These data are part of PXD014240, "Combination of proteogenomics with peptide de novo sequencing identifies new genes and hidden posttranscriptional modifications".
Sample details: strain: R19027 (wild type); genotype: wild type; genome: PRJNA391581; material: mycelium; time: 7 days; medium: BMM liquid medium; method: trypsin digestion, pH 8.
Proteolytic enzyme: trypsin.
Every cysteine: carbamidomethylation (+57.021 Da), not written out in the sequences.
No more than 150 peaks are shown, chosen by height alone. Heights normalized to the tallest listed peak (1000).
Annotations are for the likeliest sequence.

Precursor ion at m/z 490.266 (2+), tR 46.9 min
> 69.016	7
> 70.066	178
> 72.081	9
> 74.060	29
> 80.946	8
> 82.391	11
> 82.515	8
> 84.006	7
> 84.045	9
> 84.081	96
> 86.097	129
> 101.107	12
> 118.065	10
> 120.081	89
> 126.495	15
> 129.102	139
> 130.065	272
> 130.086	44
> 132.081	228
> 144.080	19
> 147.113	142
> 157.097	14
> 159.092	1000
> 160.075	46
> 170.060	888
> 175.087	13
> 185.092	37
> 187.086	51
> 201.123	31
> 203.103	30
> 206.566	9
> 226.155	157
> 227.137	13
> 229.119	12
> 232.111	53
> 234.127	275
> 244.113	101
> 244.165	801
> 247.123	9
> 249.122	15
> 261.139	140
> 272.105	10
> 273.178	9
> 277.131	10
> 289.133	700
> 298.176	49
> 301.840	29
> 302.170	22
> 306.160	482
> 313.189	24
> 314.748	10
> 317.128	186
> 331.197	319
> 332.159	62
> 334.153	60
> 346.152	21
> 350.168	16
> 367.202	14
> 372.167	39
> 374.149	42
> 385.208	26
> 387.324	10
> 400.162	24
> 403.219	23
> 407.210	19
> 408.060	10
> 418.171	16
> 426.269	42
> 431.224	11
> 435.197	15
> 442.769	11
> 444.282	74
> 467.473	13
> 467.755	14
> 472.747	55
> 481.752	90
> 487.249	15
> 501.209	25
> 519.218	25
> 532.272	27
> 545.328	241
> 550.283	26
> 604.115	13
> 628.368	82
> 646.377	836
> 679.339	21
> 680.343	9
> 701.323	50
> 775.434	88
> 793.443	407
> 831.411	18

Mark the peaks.
147.113 (y1), 244.165 (y2), 331.197 (y3), 444.282 (y4), 545.328 (y5), 646.377 (y6), 793.443 (y7), 334.153 (b2), 435.197 (b3), 129.102 (y1-H2O), 130.086 (y1-NH3), 226.155 (y2-H2O), 227.137 (y2-NH3), 313.189 (y3-H2O), 426.269 (y4-H2O), 628.368 (y6-H2O), 775.434 (y7-H2O), 306.160 (a2), 407.210 (a3), 481.752 (parent-NH3²⁺), 157.097 (internal SP-CO), 185.092 (internal SP), 201.123 (internal LS), 203.103 (internal TT), 249.122 (internal FT), 298.176 (internal LSP), 302.170 (internal TLS), 332.159 (internal FTT-H2O), 350.168 (internal FTT), 403.219 (internal TTLS), 70.066 (immonium P), 74.060 (immonium T), 84.081 (immonium K-NH3), 86.097 (immonium L/I), 101.107 (immonium K), 120.081 (immonium F), 159.092 (immonium W)

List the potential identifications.
* WFTTLSPK [0.99]

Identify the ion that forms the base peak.
You are looking at immonium W at m/z 159.092, which corresponds to the immonium ion of tryptophan.

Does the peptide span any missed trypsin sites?
Zero.

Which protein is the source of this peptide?
AP complex subunit sigma (SMACR_06512, A0A8S8ZDQ3), residues 20 to 27.

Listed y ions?
y1, y2, y3, y4, y5, y6 and y7.